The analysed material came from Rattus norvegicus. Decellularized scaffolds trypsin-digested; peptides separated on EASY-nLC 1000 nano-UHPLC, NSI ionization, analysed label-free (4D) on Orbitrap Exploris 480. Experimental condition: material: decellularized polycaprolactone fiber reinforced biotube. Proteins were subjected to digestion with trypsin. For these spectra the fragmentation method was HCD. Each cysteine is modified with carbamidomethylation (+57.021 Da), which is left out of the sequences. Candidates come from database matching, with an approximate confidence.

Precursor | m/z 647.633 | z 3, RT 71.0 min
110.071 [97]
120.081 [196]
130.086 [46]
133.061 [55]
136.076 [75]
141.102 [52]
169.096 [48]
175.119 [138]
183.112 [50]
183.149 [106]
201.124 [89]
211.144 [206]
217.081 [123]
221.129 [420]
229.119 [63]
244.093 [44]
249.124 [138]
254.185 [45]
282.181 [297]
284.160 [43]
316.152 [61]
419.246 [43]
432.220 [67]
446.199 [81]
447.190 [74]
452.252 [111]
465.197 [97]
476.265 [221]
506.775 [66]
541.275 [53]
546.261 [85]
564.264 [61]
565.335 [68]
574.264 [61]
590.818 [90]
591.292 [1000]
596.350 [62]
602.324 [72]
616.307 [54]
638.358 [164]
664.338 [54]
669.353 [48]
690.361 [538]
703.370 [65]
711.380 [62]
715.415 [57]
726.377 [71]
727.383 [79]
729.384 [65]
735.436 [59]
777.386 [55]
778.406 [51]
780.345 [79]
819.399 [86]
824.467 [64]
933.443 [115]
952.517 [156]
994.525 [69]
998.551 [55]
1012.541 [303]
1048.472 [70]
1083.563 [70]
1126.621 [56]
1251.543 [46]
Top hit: TFSEVTDLDNEVN(deam)GMLR
Reliability: 99%
Molecular formula: C81H129N21O32S
Matched intensity: 53%
Taxon: Rattus norvegicus
Measured neutral mass: 1939.877 Da
Residues the ladder does not order: T1-F2, S3-E4, T6-D7, M15-L16
Assigned peaks: 591.292 -> y5 | 690.361 -> y6 | 221.129 -> a2 | 476.265 -> y4 | 120.081 -> immonium F | 249.124 -> b2 | 175.119 -> y1 | 217.081 -> int SE | 933.443 -> y8 | 465.197 -> b4 | 201.124 -> int VT | 819.399 -> y7 | 546.261 -> b5-H2O | 780.345 -> b7 | 447.190 -> b4-H2O | 1048.472 -> y9 | 229.119 -> int EV | 564.264 -> b5 | 316.152 -> int SEV | 574.264 -> y5-NH3 | 183.112 -> int VT-H2O | 1251.543 -> b11 | 244.093 -> int NE | 419.246 -> y3